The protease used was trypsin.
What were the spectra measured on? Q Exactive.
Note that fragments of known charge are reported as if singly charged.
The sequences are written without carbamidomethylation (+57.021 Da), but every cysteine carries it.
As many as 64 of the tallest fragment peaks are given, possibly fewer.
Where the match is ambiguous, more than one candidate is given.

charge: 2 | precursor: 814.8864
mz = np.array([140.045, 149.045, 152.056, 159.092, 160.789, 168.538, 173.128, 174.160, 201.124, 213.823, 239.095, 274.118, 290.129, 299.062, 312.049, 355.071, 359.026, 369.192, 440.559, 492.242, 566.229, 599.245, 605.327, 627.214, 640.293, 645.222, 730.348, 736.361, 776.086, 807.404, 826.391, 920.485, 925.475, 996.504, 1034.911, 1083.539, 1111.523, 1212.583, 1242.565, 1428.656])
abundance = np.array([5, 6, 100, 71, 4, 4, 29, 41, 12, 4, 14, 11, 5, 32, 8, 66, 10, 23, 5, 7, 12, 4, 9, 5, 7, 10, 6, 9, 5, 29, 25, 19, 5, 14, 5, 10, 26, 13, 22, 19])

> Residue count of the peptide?
14 residues.

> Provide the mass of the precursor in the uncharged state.
1627.758 Da, where the mass equals 2 times (m/z − 1.00728).

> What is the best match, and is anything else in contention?
LSWMDAVSVENYSK, 99%

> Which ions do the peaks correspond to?
159.092 immonium W | 173.128 a2 | 1111.523 y10 | 826.391 y7 | 369.192 b3-H2O | 1242.565 y11 | 1428.656 y12 | 996.504 y9 | 201.124 b2 | 640.293 y5 | 925.475 y8

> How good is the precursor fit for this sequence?
Calculation gives m/z 814.8849, hence an error of +1.9 ppm.

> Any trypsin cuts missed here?
No missed cleavages.

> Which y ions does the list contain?
y5, y7, y8, y9, y10, y11 and y12.